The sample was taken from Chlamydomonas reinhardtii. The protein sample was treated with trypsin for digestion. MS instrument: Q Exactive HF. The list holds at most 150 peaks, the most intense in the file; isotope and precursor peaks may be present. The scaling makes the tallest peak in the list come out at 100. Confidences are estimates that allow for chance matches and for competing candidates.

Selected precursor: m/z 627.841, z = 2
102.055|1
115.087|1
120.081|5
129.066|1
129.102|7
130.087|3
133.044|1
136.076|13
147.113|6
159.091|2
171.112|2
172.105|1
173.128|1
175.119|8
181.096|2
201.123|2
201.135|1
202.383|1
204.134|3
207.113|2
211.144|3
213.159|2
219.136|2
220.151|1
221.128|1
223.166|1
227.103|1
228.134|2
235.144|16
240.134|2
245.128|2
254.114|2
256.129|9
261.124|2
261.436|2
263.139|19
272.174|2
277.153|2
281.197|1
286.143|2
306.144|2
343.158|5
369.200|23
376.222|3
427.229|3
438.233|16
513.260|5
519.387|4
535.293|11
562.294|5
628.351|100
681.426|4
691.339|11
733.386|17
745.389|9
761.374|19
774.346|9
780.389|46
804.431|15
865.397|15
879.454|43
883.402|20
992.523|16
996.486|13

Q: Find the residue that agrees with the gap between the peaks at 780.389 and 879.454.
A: gap=99.065; residue=valine (V); residue mass=99.068

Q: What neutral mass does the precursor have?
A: First m/z − 1.00728, then × 2: 1253.667 Da.

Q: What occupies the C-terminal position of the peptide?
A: That is lysine (K).

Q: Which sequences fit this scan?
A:
* VYIVGDAVAYGK	secure

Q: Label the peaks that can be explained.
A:
147.113 y1
204.134 y2
438.233 y4
780.389 y8
879.454 y9
263.139 b2
376.222 b3
129.102 y1-H2O
130.087 y1-NH3
245.128 b2-H2O
235.144 a2
171.112 AV internal
213.159 IV internal
277.153 YI internal
343.158 VGDA internal
136.076 Y immonium

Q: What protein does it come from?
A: Uncharacterized protein (CHLRE_05g232752v5, A0A2K3DRW2), residues 434 to 445.

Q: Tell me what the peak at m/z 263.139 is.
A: The signal at m/z 263.139 is annotated b2: the first 2 residues (VY), charge 1+.